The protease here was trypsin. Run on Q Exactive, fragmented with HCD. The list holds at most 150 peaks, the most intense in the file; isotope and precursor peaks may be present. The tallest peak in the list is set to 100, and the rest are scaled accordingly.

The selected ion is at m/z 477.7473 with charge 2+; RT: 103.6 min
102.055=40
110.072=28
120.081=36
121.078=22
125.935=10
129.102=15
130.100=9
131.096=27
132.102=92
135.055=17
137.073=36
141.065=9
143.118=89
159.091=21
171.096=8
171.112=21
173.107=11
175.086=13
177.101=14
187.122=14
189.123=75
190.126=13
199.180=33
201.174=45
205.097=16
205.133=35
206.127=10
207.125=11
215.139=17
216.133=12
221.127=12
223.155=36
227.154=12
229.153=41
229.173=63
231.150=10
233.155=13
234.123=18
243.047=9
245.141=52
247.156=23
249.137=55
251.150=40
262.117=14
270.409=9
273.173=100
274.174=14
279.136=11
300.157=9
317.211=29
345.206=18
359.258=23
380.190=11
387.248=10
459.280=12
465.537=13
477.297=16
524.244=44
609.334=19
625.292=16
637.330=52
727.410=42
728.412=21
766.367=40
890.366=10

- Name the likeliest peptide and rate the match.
  HIESGLEGL
Chance of being right: 99%

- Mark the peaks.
  E immonium = 102.055, H immonium = 110.072, y1 = 132.102, y2-18 = 171.112, y2 = 189.123, y2+i = 190.126, a2 = 223.155, b2 = 251.150, y3-18 = 300.157, b3 = 380.190, b5 = 524.244, a6 = 609.334, b6 = 637.330, b7 = 766.367